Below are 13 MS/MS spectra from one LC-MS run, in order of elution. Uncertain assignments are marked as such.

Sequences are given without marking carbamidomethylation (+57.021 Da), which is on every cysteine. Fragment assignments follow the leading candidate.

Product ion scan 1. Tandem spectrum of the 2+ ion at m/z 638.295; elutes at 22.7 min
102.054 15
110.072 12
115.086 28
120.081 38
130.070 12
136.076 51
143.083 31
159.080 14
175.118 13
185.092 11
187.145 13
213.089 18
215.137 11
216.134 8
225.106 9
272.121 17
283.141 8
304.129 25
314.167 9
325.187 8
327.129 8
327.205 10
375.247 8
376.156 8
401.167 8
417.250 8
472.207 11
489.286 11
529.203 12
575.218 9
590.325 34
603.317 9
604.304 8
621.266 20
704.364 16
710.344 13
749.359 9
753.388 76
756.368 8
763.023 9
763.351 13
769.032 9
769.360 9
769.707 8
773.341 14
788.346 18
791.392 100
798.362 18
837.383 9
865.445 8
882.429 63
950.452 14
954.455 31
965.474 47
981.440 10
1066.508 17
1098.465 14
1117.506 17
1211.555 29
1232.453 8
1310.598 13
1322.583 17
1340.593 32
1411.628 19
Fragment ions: 175.12 = y1; 417.25 = y3; 603.32 = y5; 704.36 = y6; 791.39 = y7; 954.46 = y8; 1117.51 = y9; 304.13 = b3-H2O; 102.05 = immonium E; 136.08 = immonium Y
Possible identities:
1. ASYYSTADLER [99%]
Intensity explained: 24%
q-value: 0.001

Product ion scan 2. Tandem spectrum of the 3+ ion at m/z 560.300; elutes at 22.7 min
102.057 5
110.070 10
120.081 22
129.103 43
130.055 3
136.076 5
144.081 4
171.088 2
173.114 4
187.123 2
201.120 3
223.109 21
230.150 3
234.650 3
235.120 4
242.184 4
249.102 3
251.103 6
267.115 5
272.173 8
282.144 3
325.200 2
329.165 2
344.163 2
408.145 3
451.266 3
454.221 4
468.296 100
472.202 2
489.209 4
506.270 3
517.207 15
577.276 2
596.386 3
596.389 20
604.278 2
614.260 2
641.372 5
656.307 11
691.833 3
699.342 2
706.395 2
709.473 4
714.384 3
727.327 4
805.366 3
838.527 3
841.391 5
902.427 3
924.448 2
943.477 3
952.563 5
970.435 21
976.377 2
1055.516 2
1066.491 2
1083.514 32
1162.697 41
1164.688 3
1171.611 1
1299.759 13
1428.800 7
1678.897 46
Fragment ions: 272.17 = y2; 468.30 = y4; 234.65 = y4(2+); 596.39 = y5; 709.47 = y6; 838.53 = y7; 952.56 = y8; 1162.70 = y10; 1299.76 = y11; 1428.80 = y12; 251.10 = b2; 517.21 = b4; 614.26 = b5; 841.39 = b7; 970.44 = b8; 1083.51 = b9; 451.27 = y4-NH3; 641.37 = y11-H2O(2+); 706.40 = y12-NH3(2+); 1066.49 = b9-NH3; 223.11 = a2; 489.21 = a4; 1055.52 = a9; 1678.90 = precursor; 235.12 = internal HP; 102.06 = immonium E; 110.07 = immonium H; 136.08 = immonium Y
Possible identities:
1. SYEHPLNELKPVPR [99%]
Intensity explained: 67%
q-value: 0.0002

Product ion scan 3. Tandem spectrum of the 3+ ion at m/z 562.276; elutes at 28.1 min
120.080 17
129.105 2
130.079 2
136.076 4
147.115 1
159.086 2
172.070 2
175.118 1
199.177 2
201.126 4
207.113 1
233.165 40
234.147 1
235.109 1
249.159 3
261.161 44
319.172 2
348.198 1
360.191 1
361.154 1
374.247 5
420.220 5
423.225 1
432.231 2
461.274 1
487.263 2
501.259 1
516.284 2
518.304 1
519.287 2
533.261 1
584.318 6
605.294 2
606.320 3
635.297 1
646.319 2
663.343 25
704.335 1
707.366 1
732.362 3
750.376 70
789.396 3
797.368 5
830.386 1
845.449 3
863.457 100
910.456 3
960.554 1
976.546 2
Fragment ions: 147.12 = y1; 797.37 = y7; 910.46 = y8; 172.07 = b2; 704.34 = b7; 136.08 = immonium Y
Possible identities:
1. GNAYAQVAIGTDDVYK [90%]
Intensity explained: 4%
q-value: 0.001

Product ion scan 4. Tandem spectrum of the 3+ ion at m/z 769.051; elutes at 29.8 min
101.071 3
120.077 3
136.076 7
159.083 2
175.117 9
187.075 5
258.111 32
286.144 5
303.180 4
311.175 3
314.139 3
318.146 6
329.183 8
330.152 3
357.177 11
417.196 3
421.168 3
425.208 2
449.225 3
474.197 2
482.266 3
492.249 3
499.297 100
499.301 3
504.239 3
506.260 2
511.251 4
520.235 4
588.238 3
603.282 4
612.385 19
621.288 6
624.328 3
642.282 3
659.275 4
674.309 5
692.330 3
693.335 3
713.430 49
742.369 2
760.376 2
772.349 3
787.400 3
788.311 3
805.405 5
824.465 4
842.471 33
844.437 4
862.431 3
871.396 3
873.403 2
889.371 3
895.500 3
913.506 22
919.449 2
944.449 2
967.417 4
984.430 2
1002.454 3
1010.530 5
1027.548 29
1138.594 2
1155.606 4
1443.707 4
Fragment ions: 175.12 = y1; 303.18 = y2; 499.30 = y4; 612.39 = y5; 713.43 = y6; 842.47 = y7; 913.51 = y8; 1027.55 = y9; 1155.61 = y10; 1443.71 = y14; 258.11 = b3; 357.18 = b4; 520.24 = b5; 621.29 = b6; 692.33 = b7; 805.41 = b8; 862.43 = b9; 919.45 = b10; 482.27 = y4-NH3; 824.47 = y7-H2O; 895.50 = y8-H2O; 1010.53 = y9-NH3; 1138.59 = y10-NH3; 742.37 = y15-NH3(2+); 603.28 = b6-H2O; 674.31 = b7-H2O; 787.40 = b8-H2O; 329.18 = a4; 101.07 = immonium Q; 136.08 = immonium Y
Possible identities:
1. ADAVYTALGGGSSQNAETLPVQR [99%]
Intensity explained: 59%
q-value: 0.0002

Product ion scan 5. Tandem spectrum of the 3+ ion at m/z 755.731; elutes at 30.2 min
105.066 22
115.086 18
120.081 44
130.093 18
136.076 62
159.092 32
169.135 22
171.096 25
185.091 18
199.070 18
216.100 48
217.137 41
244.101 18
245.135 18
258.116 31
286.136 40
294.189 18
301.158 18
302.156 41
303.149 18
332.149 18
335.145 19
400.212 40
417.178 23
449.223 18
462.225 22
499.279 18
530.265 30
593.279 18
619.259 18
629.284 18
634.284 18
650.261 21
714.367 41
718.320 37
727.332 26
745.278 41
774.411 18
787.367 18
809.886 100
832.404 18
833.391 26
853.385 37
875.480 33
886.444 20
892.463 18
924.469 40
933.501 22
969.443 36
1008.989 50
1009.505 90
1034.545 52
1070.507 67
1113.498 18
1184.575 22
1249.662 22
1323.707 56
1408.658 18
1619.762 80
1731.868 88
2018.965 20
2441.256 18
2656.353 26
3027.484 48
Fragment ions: 1034.55 = y9; 1249.66 = y12; 933.50 = y18(2+); 400.21 = b4; 499.28 = b5; 774.41 = b8; 924.47 = y18-H2O(2+); 120.08 = immonium F; 136.08 = immonium Y
Possible identities:
1. DGKVVGAFLEGGTPDEYKAIAK [60%]
2. something else [40%]

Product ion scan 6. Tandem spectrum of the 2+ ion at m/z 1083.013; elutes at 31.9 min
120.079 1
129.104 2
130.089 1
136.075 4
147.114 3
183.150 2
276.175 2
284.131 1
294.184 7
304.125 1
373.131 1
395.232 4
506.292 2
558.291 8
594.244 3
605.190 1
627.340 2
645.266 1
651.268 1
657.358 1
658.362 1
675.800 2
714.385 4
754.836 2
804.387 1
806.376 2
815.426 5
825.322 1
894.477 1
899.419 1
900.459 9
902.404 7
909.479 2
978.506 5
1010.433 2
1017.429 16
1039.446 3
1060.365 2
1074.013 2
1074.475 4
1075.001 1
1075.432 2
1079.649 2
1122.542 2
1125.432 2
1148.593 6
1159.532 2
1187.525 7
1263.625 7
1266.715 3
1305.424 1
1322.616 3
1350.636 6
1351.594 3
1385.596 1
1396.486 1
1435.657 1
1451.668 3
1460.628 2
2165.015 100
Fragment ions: 147.11 = y1; 294.18 = y2; 395.23 = y3; 558.29 = y4; 657.36 = y5; 714.39 = y6; 815.43 = y7; 978.51 = y8; 1148.59 = y10; 1263.63 = y11; 627.34 = b5; 902.40 = b7; 1017.43 = b8; 1187.53 = b10; 675.80 = b11(2+); 1451.67 = b12; 754.84 = b13(2+); 804.39 = b14(2+); 1159.53 = a10; 1074.01 = precursor-H2O(2+); 2165.02 = precursor; 120.08 = immonium F; 136.08 = immonium Y
Possible identities:
1. RVEIECDDGLYTGVYTFK [99%]
Intensity explained: 71%
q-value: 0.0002

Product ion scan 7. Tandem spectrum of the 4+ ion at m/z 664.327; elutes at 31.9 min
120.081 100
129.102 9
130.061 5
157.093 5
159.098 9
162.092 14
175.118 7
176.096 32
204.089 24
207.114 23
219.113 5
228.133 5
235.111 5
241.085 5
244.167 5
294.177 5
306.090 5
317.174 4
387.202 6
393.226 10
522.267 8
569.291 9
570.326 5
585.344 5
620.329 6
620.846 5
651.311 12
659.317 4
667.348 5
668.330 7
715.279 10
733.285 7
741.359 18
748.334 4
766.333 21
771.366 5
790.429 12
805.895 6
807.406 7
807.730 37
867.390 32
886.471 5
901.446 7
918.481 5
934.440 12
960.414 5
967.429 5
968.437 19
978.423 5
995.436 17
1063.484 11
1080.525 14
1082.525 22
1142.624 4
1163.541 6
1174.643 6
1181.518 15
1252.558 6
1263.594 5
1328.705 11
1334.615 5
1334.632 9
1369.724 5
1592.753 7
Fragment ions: 175.12 = y1; 393.23 = y3; 522.27 = y4; 651.31 = y5; 766.33 = y6; 867.39 = y7; 995.44 = y8; 1181.52 = y9; 1252.56 = y10; 807.41 = y20(3+); 235.11 = b2; 748.33 = y6-H2O; 978.42 = y8-NH3; 207.11 = a2; 120.08 = immonium F
Possible identities:
1. FSPPQVVKEDKFAWQTDEEFAR [90%]
Intensity explained: 38%
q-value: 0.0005

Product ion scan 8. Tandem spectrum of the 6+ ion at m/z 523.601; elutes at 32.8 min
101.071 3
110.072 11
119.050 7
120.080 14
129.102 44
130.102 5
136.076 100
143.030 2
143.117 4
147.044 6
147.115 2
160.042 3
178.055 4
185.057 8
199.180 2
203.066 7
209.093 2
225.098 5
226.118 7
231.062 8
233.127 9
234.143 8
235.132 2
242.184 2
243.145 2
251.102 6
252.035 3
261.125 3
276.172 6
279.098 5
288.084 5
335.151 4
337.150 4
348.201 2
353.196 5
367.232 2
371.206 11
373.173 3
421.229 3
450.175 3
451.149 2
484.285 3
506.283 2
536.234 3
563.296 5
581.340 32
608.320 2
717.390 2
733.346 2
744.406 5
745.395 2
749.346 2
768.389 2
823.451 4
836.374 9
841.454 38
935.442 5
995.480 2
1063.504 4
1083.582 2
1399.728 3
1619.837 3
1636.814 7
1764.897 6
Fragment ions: 147.12 = y1; 234.14 = y2; 371.21 = y3; 484.29 = y4; 581.34 = y5; 744.41 = y6; 841.45 = y7; 421.23 = y7(2+); 1083.58 = y9; 1636.81 = y13; 1764.90 = y14; 279.10 = b2; 451.15 = b4; 995.48 = b9; 129.10 = y1-H2O; 353.20 = y3-H2O; 823.45 = y7-H2O; 251.10 = a2; 203.07 = internal DD-CO; 225.10 = internal HS; 231.06 = internal DD; 242.18 = internal LK; 243.15 = internal NK; 276.17 = internal FK; 288.08 = internal DDG; 348.20 = internal PLH; 608.32 = internal PYPLH; 101.07 = immonium Q; 110.07 = immonium H; 120.08 = immonium F; 136.08 = immonium Y
Possible identities:
1. YDDGIFKGVYTLKFDYQNKPYPLHSK [99%]
Intensity explained: 74%
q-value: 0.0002

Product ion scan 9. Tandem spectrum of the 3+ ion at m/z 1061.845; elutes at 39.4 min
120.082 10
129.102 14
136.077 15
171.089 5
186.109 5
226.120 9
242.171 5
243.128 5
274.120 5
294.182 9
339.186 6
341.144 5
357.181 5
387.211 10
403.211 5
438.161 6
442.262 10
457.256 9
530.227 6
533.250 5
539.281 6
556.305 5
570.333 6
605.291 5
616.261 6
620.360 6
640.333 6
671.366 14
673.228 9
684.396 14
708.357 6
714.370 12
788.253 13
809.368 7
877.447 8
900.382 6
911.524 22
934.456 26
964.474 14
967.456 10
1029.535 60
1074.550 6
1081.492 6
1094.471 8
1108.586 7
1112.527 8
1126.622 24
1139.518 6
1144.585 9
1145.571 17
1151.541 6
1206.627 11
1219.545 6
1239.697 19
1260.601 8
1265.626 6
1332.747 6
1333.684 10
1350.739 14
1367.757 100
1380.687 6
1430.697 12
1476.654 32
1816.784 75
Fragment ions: 294.18 = y2; 570.33 = y4; 671.37 = y5; 1029.54 = y8; 1144.59 = y9; 1476.65 = y12; 1816.78 = y15; 442.26 = b4; 684.40 = b6; 911.52 = b8; 1126.62 = b10; 1239.70 = b11; 620.36 = b11(2+); 1367.76 = b12; 129.10 = y1-H2O; 900.38 = y15-NH3(2+); 1108.59 = b10-H2O; 1350.74 = b12-NH3; 226.12 = internal QP; 357.18 = internal LEN; 673.23 = internal PQDGCD; 120.08 = immonium F; 136.08 = immonium Y
Possible identities:
1. IKAELENLTNLQPQDGCDDPNFTYLFK [90%]
Intensity explained: 60%
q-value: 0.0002

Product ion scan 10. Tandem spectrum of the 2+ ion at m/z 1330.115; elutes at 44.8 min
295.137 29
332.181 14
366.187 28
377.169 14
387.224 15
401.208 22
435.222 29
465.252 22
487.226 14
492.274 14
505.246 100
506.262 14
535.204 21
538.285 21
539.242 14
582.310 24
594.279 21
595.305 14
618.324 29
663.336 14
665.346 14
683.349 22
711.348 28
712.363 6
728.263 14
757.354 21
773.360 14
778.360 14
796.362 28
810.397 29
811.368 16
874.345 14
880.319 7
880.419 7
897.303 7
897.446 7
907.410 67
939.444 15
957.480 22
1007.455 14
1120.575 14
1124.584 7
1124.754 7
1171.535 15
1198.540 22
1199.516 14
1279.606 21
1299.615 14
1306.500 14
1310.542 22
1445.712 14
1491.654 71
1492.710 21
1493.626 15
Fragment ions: 505.25 = y4; 618.32 = y5; 778.36 = y6; 907.41 = y7; 1279.61 = y10; 1491.65 = y12; 435.22 = b4; 957.48 = b8; 487.23 = y4-H2O; 711.35 = b6-H2O; 939.44 = b8-H2O; 465.25 = internal AFFV
Possible identities:
1. YSIAFFVEPNPDCLVECLPTCK [90%]
Intensity explained: 39%
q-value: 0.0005

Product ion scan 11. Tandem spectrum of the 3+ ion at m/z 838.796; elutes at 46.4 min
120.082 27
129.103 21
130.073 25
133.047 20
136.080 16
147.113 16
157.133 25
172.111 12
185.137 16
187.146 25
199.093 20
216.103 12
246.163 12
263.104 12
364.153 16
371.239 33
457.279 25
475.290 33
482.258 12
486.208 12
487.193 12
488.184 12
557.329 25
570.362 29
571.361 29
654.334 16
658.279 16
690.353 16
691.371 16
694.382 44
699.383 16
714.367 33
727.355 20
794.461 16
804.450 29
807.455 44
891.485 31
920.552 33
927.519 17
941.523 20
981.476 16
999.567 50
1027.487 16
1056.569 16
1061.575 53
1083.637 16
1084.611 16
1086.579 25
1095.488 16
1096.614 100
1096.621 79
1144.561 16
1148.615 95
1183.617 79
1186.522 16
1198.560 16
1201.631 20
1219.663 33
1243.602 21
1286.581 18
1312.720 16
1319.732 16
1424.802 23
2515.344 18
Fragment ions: 371.24 = y3; 557.33 = y4; 694.38 = y5; 807.46 = y6; 920.55 = y7; 1424.80 = y11; 1086.58 = y17(2+); 927.52 = b8; 187.15 = a2
Possible identities:
1. TLKDLQLDYLDLYLIHWPVR [90%]
Intensity explained: 16%
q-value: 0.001

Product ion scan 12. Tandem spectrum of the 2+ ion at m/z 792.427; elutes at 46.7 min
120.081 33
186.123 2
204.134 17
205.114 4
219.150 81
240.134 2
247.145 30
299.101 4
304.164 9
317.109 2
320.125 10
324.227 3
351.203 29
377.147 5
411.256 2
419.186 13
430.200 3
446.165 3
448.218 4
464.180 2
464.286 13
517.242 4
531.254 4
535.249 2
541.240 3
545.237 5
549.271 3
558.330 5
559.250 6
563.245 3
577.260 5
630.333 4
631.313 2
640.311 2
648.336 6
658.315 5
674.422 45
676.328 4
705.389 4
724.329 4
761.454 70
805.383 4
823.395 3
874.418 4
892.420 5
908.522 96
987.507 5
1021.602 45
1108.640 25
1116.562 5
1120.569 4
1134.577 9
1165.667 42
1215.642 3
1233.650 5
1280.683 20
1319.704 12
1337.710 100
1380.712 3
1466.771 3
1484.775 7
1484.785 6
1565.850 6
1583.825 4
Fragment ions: 204.13 = y2; 351.20 = y3; 464.29 = y4; 674.42 = y6; 761.45 = y7; 908.52 = y8; 1021.60 = y9; 1108.64 = y10; 1165.67 = y11; 1280.68 = y12; 1337.71 = y13; 1484.78 = y14; 247.15 = b2; 304.16 = b3; 563.25 = b6; 676.33 = b7; 823.40 = b8; 1120.57 = b11; 1233.65 = b12; 1380.71 = b13; 186.12 = y2-H2O; 1319.70 = y13-H2O; 1466.77 = y14-H2O; 545.24 = b6-H2O; 658.32 = b7-H2O; 805.38 = b8-H2O; 892.42 = b9-H2O; 1215.64 = b12-H2O; 219.15 = a2; 535.25 = a6; 648.34 = a7; 317.11 = internal GDGS; 320.13 = internal FGD; 324.23 = internal PLL; 377.15 = internal FGDG; 120.08 = immonium F
Possible identities:
1. VFGDGSLFSPLLFGK [99%]
Intensity explained: 86%
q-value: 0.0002

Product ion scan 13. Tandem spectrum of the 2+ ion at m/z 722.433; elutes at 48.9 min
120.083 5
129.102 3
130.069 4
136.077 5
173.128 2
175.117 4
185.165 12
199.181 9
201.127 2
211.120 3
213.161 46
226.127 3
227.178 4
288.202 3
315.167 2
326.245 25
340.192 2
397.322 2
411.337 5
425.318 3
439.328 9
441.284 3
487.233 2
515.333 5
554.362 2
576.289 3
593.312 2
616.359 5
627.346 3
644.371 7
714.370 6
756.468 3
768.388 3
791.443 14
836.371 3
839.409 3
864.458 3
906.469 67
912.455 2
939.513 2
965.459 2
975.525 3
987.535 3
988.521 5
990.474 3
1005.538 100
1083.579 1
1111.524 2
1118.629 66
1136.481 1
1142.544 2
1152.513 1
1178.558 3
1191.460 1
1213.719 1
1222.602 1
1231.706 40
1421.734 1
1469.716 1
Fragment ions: 175.12 = y1; 288.20 = y2; 515.33 = y4; 644.37 = y5; 791.44 = y6; 906.47 = y7; 1005.54 = y8; 1118.63 = y9; 1231.71 = y10; 616.36 = y10(2+); 213.16 = b2; 326.25 = b3; 439.33 = b4; 627.35 = y5-NH3; 987.54 = y8-H2O; 988.52 = y8-NH3; 185.17 = a2; 411.34 = a4; 120.08 = immonium F
Possible identities:
1. LVLLVDFENIIR [99%]
Intensity explained: 80%
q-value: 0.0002

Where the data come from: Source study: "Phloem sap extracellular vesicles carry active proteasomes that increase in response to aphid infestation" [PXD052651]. Material from Cucumis melo var. momordica was analysed. The sample: material: phloem sap extracellular vesicles. enzyme=trypsin. The spectra were recorded on TripleTOF 5600.